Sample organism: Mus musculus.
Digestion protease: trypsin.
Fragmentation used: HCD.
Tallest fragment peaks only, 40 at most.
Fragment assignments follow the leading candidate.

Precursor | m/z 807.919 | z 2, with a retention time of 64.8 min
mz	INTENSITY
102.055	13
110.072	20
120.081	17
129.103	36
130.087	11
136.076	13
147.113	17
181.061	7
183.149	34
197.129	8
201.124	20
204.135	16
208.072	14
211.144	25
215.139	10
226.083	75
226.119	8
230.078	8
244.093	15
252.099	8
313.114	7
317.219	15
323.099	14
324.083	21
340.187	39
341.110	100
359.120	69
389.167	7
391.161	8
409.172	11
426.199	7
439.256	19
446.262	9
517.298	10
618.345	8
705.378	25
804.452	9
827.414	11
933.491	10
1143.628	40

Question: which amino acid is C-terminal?
Residue: lysine (K).

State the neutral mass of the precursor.
M = (m/z − 1.00728) × 2 = 1613.823 Da.

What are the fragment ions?
* 102.055 = a(1)+
* 129.103 = y(1)-H2O+
* 130.087 = y(1)-NH3+
* 147.113 = y(1)+
* 183.149 = internal-IP-CO
* 204.135 = y(2)+
* 211.144 = internal-IP
* 226.083 = b(2)-H2O+
* 230.078 = internal-ND
* 244.093 = b(2)+
* 317.219 = y(3)+
* 340.187 = internal-PLE
* 341.110 = b(3)-H2O+
* 359.120 = b(3)+
* 389.167 = internal-STAE
* 439.256 = internal-DIPL
* 446.262 = y(4)+
* 517.298 = y(5)+
* 618.345 = y(6)+
* 705.378 = y(7)+
* 804.452 = y(8)+
* 933.491 = y(9)+
* 1143.628 = y(11)+

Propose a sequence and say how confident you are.
ENDIPLEVSTAELGK, probability 99%

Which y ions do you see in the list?
y1, y2, y3, y4, y5, y6, y7, y8, y9 and y11.